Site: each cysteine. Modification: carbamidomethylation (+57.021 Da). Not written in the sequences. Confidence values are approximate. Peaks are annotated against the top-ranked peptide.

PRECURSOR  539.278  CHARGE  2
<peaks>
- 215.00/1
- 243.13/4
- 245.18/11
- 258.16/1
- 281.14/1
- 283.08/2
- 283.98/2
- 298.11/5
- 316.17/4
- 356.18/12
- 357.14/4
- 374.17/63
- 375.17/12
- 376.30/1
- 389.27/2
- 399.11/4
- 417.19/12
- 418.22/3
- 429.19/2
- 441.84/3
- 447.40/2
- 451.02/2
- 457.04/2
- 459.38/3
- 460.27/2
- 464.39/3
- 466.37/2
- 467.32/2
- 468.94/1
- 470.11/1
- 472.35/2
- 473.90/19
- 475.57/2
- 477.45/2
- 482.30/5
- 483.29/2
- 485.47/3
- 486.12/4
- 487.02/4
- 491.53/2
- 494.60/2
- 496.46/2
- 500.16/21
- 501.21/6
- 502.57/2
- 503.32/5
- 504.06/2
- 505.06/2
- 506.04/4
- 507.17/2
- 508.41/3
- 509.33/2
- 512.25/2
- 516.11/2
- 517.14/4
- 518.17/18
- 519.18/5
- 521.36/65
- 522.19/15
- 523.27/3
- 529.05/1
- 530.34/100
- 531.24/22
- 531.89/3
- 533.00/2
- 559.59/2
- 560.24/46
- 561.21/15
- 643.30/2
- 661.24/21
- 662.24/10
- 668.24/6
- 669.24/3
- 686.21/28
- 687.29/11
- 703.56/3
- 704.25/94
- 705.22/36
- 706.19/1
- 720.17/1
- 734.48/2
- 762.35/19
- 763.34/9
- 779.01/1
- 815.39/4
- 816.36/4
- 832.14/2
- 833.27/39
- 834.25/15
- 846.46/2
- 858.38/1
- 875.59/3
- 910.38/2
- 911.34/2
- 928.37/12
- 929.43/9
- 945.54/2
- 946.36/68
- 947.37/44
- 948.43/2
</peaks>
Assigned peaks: y2 at 245.18 | b3-H2O at 298.11 | b3 at 316.17 | y3-H2O at 356.18 | y3 at 374.17 | y3 13C at 375.17 | b4-H2O at 399.11 | b4 at 417.19 | b4 13C at 418.22 | b5-H2O at 500.16 | b5-H2O 13C at 501.21 | b5 at 518.17 | b5 13C at 519.18 | precursor-H2O²⁺ at 530.34 | y4 at 560.24 | y4 13C at 561.21 | y5 at 661.24 | y5 13C at 662.24 | b6-H2O at 686.21 | b6-H2O 13C at 687.29 | b6 at 704.25 | b6 13C at 705.22 | y6 at 762.35 | y6 13C at 763.34 | b7-H2O at 815.39 | b7 at 833.27 | b7 13C at 834.25 | b8-H2O at 928.37 | b8-H2O 13C at 929.43 | b8 at 946.36 | b8 13C at 947.37
Sequence: DSITTWEIL
Estimated confidence: confident
Calculated mass: 1076.5390 Da; Intensity explained: 73%; Backbone bonds with an ion: 6 of 8; Order not shown by the fragments: D1-I3

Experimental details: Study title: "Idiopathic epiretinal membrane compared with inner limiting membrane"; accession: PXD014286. This one is from Homo sapiens. Conditions of this sample: material: epiretinal membrane; clinical group: idiopathic epiretinal membrane. The protease here was trypsin. Spectra were acquired by CID fragmentation; the instrument was Orbitrap Fusion. Fragment tolerance: 0.5 m/z.